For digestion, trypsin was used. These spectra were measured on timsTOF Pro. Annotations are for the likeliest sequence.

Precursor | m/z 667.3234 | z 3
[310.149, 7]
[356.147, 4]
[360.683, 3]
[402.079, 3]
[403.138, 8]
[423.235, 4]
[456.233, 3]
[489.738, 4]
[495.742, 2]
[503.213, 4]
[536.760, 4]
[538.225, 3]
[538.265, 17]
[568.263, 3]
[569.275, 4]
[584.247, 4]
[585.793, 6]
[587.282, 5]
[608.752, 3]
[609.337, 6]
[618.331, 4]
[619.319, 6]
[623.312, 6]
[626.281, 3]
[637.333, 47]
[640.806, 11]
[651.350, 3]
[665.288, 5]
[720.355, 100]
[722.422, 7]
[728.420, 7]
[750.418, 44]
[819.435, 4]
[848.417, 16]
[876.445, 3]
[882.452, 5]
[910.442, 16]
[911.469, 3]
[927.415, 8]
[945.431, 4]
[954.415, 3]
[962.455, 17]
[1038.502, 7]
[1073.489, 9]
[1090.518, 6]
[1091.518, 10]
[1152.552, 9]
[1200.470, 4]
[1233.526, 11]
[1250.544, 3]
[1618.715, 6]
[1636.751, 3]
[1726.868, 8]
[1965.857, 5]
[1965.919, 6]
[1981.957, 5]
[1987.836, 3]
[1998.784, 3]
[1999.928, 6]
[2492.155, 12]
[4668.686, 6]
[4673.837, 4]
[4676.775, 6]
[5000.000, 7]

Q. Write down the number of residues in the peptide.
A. A total of 17 residues.

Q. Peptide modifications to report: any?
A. Yes, carbamidomethylation on C8.

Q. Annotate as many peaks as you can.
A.
ion	m/z
y5	623.312
y6	720.355
y6^2	360.683
y7	848.417
y8	962.455
y9	1090.518
y10	1250.544
b3	310.149
b4	423.235
b5	538.265
b6	637.333
b7	750.418
b8	910.442
b9	1038.502
b10	1152.552
b11^2	640.806
b16^2	927.415
y8-NH3	945.431
y9-NH3	1073.489
y9-H2O^2	536.760
y10-NH3	1233.526
b6-H2O	619.319
b10-NH3^2	568.263
b14-NH3	1618.715
a6	609.337
a7	722.422
a8	882.452
PEE internal	356.147
C(cam)QN internal	403.138
PEEF internal	503.213

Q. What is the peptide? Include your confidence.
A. ATHIDVLC(cam)QNQPEEFAK
Match confidence: 99%

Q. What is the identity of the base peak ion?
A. The peak at m/z 720.355 is assigned to y6, which represents the last 6 residues (PEEFAK), charge 1+.

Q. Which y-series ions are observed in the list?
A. y5, y6, y7, y8, y9 and y10.